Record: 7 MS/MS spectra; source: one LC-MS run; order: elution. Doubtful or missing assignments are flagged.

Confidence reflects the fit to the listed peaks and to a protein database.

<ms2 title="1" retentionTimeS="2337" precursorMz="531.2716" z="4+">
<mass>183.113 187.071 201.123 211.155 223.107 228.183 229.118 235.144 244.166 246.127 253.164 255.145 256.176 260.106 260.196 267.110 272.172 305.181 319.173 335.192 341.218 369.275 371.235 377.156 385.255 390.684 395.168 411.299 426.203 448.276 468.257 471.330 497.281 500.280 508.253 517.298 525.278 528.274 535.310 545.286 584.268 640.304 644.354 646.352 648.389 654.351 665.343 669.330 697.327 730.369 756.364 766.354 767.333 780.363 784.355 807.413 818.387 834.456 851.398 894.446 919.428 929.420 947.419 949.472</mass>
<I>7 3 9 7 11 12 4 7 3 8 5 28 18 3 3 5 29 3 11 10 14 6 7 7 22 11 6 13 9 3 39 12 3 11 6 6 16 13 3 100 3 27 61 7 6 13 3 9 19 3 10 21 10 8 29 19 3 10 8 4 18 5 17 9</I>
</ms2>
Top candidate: LREEHDALNNYLHEQLK - 0.90
Backbone bonds with an ion: 7 of 16; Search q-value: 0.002; Measured neutral mass: 2121.057 Da; Order not fixed by the main ion series: L1-E4, L8-L12, E14-Q15, L16-K17
Identified fragments: y2+ (260.196); y4+ (517.298); y5+ (654.351); b4+ (528.274); b5+ (665.343); b6+ (780.363); b6++ (390.684); b7+ (851.398); b7++ (426.203); y5-NH3++ (319.173); b2-NH3+ (253.164); a3+ (371.235); a4+ (500.280)

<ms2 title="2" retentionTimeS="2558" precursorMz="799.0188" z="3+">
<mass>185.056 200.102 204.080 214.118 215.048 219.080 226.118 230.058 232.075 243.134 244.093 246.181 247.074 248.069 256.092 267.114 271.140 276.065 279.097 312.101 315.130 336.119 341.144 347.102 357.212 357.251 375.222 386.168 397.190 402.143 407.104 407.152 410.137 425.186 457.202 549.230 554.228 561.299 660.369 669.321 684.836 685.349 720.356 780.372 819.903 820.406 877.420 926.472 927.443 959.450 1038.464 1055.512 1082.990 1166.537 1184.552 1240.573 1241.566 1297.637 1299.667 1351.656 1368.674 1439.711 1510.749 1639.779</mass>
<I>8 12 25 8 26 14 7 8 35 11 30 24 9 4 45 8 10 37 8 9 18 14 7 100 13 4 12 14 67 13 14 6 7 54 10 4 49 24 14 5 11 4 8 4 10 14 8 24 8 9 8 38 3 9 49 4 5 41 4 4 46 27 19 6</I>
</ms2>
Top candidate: AC[Carbamidomethyl]DMYDGAAAALEEEHVREEK with an M+1 precursor - 0.99
Backbone bonds with an ion: 13 of 20; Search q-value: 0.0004; Measured neutral mass: 2394.035 Da (M+1 peak); Order not fixed by the main ion series: A1-C2, M4-Y5, G7-A8, E15-H16, R18-K21
Identified fragments: y4+ (561.299); y5+ (660.369); y7+ (926.472); y8+ (1055.512); y9+ (1184.552); y10+ (1297.637); y11+ (1368.674); y11++ (684.836); y12+ (1439.711); y12++ (720.356); y13+ (1510.749); y15++ (819.903); y16++ (877.420); b2+ (232.075); b3+ (347.102); y9-H2O+ (1166.537); y11-NH3+ (1351.656); a2+ (204.080); int GAA (200.102); int AAA (214.118); int DM-CO (219.080); int LE (243.134); int DGA (244.093); int DM (247.074); int C[Carbamidomethyl]D-CO (248.069); int GAAA (271.140); int C[Carbamidomethyl]D (276.065); int YD (279.097); int DGAA (315.130); int YDG (336.119); int C[Carbamidomethyl]DM (407.104); int YDGA (407.152); int DMY (410.137); y15++ M+1 (820.406)

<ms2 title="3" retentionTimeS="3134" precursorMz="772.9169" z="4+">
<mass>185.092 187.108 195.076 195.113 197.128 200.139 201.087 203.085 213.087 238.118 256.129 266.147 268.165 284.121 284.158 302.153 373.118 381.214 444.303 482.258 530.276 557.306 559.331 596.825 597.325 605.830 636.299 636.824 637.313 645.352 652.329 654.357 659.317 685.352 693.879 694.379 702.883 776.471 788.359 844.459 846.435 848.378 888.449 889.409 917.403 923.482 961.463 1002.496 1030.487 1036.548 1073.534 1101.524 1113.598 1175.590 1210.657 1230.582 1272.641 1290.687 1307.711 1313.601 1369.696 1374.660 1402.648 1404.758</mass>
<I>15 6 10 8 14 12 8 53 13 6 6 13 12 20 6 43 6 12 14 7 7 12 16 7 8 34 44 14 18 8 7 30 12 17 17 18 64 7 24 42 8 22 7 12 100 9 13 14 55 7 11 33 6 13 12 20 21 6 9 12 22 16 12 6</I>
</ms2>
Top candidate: MAVVPVAKPPVSPASSLSPPPSHC[Carbamidomethyl]LVYATK with an M+1 precursor - 0.60; alternatively none of these - 0.40
Measured neutral mass: 3087.638 Da (M+1 peak)
Identified fragments: y4+ (482.258); y10+ (1175.590); y11+ (1272.641); y11++ (636.824); y12+ (1369.696); y12++ (685.352); b2+ (203.085); b3+ (302.153)

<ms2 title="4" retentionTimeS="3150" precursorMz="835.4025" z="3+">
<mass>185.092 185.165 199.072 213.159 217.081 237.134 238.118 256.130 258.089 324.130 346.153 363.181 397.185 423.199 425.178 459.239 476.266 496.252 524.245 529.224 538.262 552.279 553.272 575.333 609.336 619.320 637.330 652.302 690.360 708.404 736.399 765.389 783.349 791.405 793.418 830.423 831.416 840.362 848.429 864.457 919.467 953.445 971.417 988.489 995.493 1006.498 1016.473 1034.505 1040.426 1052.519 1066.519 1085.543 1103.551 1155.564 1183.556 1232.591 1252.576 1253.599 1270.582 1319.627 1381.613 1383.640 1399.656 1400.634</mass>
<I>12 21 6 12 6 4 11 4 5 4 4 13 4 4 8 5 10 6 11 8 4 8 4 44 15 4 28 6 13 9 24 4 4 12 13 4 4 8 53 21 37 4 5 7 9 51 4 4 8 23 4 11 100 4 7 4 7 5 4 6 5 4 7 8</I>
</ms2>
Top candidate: VLTGEHVGAMGMSEPSAGTDVLGMR with an M+2 precursor - 0.99
Backbone bonds with an ion: 18 of 24; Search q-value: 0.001; Measured neutral mass: 2503.186 Da (M+2 peak); Order not fixed by the main ion series: V1-L2, T3-H6, G23-R25
Identified fragments: y3+ (363.181); y4+ (476.266); y5+ (575.333); y6+ (690.360); y7+ (791.405); y8+ (848.429); y9+ (919.467); y10+ (1006.498); y11+ (1103.551); y11++ (552.279); y12+ (1232.591); y13+ (1319.627); b2+ (213.159); b6+ (637.330); b7+ (736.399); b8+ (793.418); b9+ (864.457); b10+ (995.493); b11+ (1052.519); b12+ (1183.556); b13+ (1270.582); y3-NH3+ (346.153); y4-NH3+ (459.239); y8-H2O+ (830.423); y10-H2O+ (988.489); y11-H2O+ (1085.543); b6-H2O+ (619.320); b11-H2O+ (1034.505); b13-H2O+ (1252.576); b14-H2O+ (1381.613); a2+ (185.165); a6+ (609.336); a7+ (708.404); a12+ (1155.564); int PS (185.092); int SE-H2O (199.072); int SE (217.081); int HV (237.134); int PSA-H2O (238.118); int PSA (256.130); int GEH (324.130); int GEHV (423.199); int TGEH (425.178); int PSAGTD (529.224)

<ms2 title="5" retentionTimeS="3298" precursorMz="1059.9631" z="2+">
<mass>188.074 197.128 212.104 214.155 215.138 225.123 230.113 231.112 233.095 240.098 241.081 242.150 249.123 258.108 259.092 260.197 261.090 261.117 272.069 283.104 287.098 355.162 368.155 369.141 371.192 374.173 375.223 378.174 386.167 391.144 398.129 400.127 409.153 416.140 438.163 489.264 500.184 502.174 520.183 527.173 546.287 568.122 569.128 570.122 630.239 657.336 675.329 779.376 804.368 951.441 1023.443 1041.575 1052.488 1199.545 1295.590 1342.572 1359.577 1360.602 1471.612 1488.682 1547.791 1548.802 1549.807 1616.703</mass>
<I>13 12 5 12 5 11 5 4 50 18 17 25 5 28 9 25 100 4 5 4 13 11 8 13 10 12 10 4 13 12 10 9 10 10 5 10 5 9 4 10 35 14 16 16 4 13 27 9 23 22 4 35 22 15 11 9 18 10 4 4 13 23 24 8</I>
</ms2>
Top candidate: MEIQEQC[Carbamidomethyl]FTFEEGNDLK with an M+1 precursor - 0.98
Backbone bonds with an ion: 12 of 16; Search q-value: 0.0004; Measured neutral mass: 2117.912 Da (M+1 peak); Order not fixed by the main ion series: M1-E2, Q4-Q6, L16-K17
Identified fragments: y2+ (260.197); y3+ (375.223); y4+ (489.264); y5+ (546.287); y6+ (675.329); y7+ (804.368); y8+ (951.441); y9+ (1052.488); y10+ (1199.545); y11+ (1359.577); b2+ (261.090); b3+ (374.173); a2+ (233.095); int IQ-CO (214.155); int QE-CO (230.113); int FT-H2O (231.112); int QE-H2O (240.098); int EE-H2O (241.081); int IQ (242.150); int FT (249.123); int QE (258.108); int EE (259.092); int GND (287.098); int QEQ-H2O (368.155); int EIQ (371.192); int QEQ (386.167); int C[Carbamidomethyl]FT-H2O (391.144); int C[Carbamidomethyl]FT (409.153); int EGND (416.140)

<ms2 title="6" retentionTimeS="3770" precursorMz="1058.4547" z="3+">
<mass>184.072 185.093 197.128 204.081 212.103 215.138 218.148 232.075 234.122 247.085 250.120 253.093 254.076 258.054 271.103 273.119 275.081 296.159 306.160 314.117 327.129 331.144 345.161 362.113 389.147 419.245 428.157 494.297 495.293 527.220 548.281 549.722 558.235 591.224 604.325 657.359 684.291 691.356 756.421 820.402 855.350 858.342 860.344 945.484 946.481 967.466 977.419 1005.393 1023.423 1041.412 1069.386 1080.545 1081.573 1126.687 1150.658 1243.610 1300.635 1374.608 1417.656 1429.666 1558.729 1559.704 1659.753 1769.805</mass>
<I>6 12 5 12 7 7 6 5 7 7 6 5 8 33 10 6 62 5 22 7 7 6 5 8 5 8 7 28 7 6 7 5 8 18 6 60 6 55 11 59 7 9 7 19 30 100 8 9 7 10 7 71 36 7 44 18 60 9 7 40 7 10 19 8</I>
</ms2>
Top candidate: NC[Carbamidomethyl]SPC[Carbamidomethyl]M[Oxidation]RFPSMQTEEGYLFESNAIMR with an M+2 precursor - 0.75; alternatively NC[Carbamidomethyl]SPC[Carbamidomethyl]MRFPSM[Oxidation]QTEEGYLFESNAIMR with an M+2 precursor - 0.20
These differ only in where the modification sits.
Measured neutral mass: 3172.342 Da (M+2 peak)
Identified fragments for the first candidate: y2+ (306.160); y3+ (419.245); y5+ (604.325); y6+ (691.356); y7+ (820.402); y8+ (967.466); y9+ (1080.545); y10+ (1243.610); y11+ (1300.635); y12+ (1429.666); y13+ (1558.729); y14+ (1659.753); b2+ (275.081); b3+ (362.113); b8+ (1069.386); y15-H2O+ (1769.805); b2-NH3+ (258.054); a2+ (247.085); a8+ (1041.412); int SP (185.093); int SNA (273.119)

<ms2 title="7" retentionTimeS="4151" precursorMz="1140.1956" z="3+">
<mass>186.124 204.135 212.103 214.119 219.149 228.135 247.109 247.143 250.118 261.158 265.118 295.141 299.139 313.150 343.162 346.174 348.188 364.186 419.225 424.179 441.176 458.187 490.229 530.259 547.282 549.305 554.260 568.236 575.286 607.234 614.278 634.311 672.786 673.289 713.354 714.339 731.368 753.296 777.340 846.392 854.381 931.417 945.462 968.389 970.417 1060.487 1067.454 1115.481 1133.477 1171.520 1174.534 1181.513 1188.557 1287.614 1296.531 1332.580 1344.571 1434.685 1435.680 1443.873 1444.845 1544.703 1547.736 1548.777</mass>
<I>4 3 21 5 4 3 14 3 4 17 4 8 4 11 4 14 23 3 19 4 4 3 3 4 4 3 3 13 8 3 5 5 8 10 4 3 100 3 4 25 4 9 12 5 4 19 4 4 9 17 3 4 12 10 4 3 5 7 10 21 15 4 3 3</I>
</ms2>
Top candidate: YTVPNPDGSPSSEVNYYLFVQDVDPSQASGGK with an M+1 precursor - 0.90; alternatively YTVPNPDGSPSSEVN[Deamidated]YYLFVQDVDPSQASGGK - 0.05
Either deamidation, or the instrument picked a heavier isotope.
Backbone bonds with an ion: 18 of 31; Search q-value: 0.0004; Measured neutral mass: 3417.565 Da (M+1 peak); Order not fixed by the main ion series: Y1-T2, P4-N5, P6-S9, P10-N15, Y16-L18, G31-K32
Identified fragments for the first candidate: y2+ (204.135); y3+ (261.158); y4+ (348.188); y5+ (419.225); y6+ (547.282); y7+ (634.311); y8+ (731.368); y9+ (846.392); y10+ (945.462); y11+ (1060.487); y12+ (1188.557); y13+ (1287.614); y14+ (1434.685); b2+ (265.118); b3+ (364.186); b5+ (575.286); b9+ (931.417); b15+ (1544.703); y2-H2O+ (186.124); y6-NH3+ (530.259); y8-H2O+ (713.354); y8-NH3+ (714.339); y12-NH3+ (1171.520); b2-H2O+ (247.109); b3-H2O+ (346.174); int PN (212.103); int VN (214.119); int FV-CO (219.149); int VQ (228.135); int FV (247.143); int PSQ-H2O (295.141); int PSQ (313.150); int EVN (343.162); int NYY (441.176); int QDVD (458.187); int FVQD (490.229); int NYYL (554.260); int PNPDGS (568.236); int PSSEVN (614.278); y14+ M+1 (1435.680)

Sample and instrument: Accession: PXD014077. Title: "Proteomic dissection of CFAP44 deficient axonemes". The sample was prepared from Leishmania mexicana MHOM/GT/2001/U1103. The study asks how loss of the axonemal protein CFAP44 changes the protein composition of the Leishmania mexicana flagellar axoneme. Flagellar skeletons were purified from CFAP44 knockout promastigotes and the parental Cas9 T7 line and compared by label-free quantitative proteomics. Sample conditions: strain: MHOM/GT/2001/U1103 Cas9 T7; material: flagellar skeletons (axonemes) of promastigotes; genotype: parental (Cas9 T7); extract: detergent- and salt-insoluble flagellar skeleton fraction. Proteolytic enzyme: trypsin. Instrument used: Q Exactive. Fragmentation used: HCD.